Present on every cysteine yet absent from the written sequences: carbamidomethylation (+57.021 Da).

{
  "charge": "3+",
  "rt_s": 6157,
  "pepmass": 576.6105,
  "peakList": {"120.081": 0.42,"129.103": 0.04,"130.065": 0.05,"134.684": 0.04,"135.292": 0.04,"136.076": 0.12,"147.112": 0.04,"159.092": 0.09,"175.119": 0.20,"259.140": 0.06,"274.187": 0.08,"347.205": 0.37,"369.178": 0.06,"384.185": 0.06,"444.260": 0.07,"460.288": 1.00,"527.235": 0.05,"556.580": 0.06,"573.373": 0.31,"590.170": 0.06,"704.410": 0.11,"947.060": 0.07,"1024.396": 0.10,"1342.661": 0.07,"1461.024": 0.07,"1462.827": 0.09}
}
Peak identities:
imm(F): 120.081
y(1): 175.119
y(2)-NH3: 259.140
y(3): 347.205
b(4)-H2O: 369.178
y(4): 460.288
y(5): 573.373
y(6): 704.410
Peptide candidates:
#1 LGTDESCFNMILATR 0.90
Modified residues: only the fixed ones; Formula: C72H118N20O25S2; Theoretical neutral mass: 1726.8018 Da; Cleavages seen: 5 of 14; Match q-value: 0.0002

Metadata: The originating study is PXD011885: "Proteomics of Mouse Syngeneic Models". The specimen is from Mus musculus. Sample details: strain: RENCA; tumor type: renal cancer; extract: membrane-enriched fraction. Proteins were proteolysed with trypsin. Mass spectrometer: Q Exactive. Fragmentation method: HCD.